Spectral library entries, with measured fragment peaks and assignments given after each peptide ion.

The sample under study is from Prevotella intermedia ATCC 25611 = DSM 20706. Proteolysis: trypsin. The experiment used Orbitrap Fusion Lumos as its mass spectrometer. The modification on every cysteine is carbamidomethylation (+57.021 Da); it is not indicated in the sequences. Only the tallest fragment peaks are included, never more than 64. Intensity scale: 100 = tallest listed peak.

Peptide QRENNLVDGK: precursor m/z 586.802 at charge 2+
84.080 10 immonium K-NH3
87.372 4
90.760 3
93.598 4
103.735 4
107.842 5
118.539 5
119.454 5
129.102 49 y1-H2O
130.086 15 y1-NH3
136.075 8
143.136 7
147.112 39 y1
153.321 7
153.867 7
171.067 8
178.247 14
186.123 13 y2-H2O
197.337 7
204.133 100 y2
207.887 8
217.017 7
217.378 7
223.857 7
226.715 8
239.504 7
276.154 10
301.150 12 y3-H2O
306.632 8
319.160 80 y3
321.650 16 b5^2
330.226 8
364.697 10
371.792 8
378.193 11 b6^2
418.229 28 y4
493.725 8
494.244 9
523.283 14
526.406 10
537.271 8
569.285 21
577.797 58 precursor-H2O^2
578.258 8
578.295 74 precursor-NH3^2
642.292 42 b5
646.634 9
696.316 13
727.385 16 a6
755.377 32 b6
808.442 9
826.452 23 a7
836.436 10 b7-H2O
854.445 55 b7
951.469 9 b8-H2O
952.448 13 b8-NH3
969.471 78 b8
988.469 11
1026.490 25 b9
1037.265 9
Probability correct: 0.99

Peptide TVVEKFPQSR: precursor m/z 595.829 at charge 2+
110.071 8
112.075 10
129.102 79
130.086 10
136.070 8
136.075 100
147.112 21
173.120 7
173.128 52 a2
175.118 14 y1
178.248 6
196.495 5
201.123 62 b2
223.107 11
229.092 8
229.117 10
235.144 75
235.156 10
240.134 20
258.144 13
263.139 15
273.956 5
275.140 6
276.155 8
278.112 7
292.166 7
300.191 16 b3
330.178 5
347.230 7
375.223 13
381.715 11 y6^2
389.123 9
429.421 6
446.237 11 y7^2
461.177 6
462.181 8
487.262 55 y4
492.224 8
495.771 42 y8^2
514.232 12
536.724 8
538.287 13
545.303 6 y9^2
552.187 10
586.827 9 precursor-H2O^2
621.263 11
634.330 63 y5
729.388 7
762.424 43 y6
784.329 18
805.425 6
812.361 11
833.372 6
833.503 6
887.493 12
891.466 52 y7
899.354 59
909.377 12
926.401 55
927.406 58
937.365 12
990.535 58 y8
1089.472 8
1090.471 25
Probability correct: 0.99

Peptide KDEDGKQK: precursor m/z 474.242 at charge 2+
81.800 7
84.080 74 immonium K-NH3
94.108 6
101.107 8 a1
106.186 7
129.102 100 y1-H2O
130.086 16 y1-NH3
139.374 7
147.112 24 y1
148.923 26
148.929 11
170.310 7
180.387 8
186.124 11 int GK
202.042 8
226.119 10 b2-H2O
227.103 8 b2-NH3
240.135 8
257.161 9 y2-H2O
258.144 15 y2-NH3
275.171 12 y2
285.103 7
326.748 7
383.672 9
383.984 7
384.664 7
392.185 11 b7-H2O^2
423.562 7
460.287 24 y4
464.670 6
465.237 27 precursor-H2O^2
465.730 43 precursor-NH3^2
488.195 9 b4
511.376 7
537.894 6
571.782 7
575.313 11 y5
655.267 13
673.315 21 b6
686.345 10 y6-H2O
704.356 19 y6
783.360 10 b7-H2O
801.374 18 b7
802.363 12 y7-NH3
819.383 67 y7
Probability correct: 0.99

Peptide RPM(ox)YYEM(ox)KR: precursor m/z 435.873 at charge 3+
102.055 7 immonium E
112.087 3 immonium R-NH3
115.086 3
129.102 29
136.076 100 immonium Y
147.113 2
169.103 2
175.119 18 y1
193.629 7 y3-CH4SO^2
200.139 3
201.102 13 b3^2
225.628 8 y3^2
236.637 3
244.165 7
249.145 5
253.177 4
254.113 2
254.161 18 b2
268.636 3
281.145 3 y4-H2O^2
283.111 3
299.138 3
303.214 10 y2
318.169 5
337.198 12 b3-CH4SO
345.213 3
350.167 4
356.181 3
364.221 3
369.224 2
371.681 3 y5^2
386.251 29 y3-CH4SO
387.536 5
393.208 24
401.196 33 b3
408.539 3
408.869 4
409.534 2
414.541 30 precursor-CH4SO^3
450.249 12 y3
472.266 8
497.283 12
500.261 19 b4-CH4SO
515.293 42 y4-CH4SO
536.265 24 a4
541.309 4
543.258 3
559.785 2
561.281 5 y4-H2O
564.259 39 b4
579.291 22 y4
581.329 2
599.339 18
635.329 4
663.325 6 b5-CH4SO
678.356 15 y5-CH4SO
699.328 6 a5
727.322 11 b5
742.354 5 y5
764.371 3
792.366 5 b6-CH4SO
841.419 4 y6-CH4SO
856.364 4 b6
905.414 2 y6
Probability correct: 0.99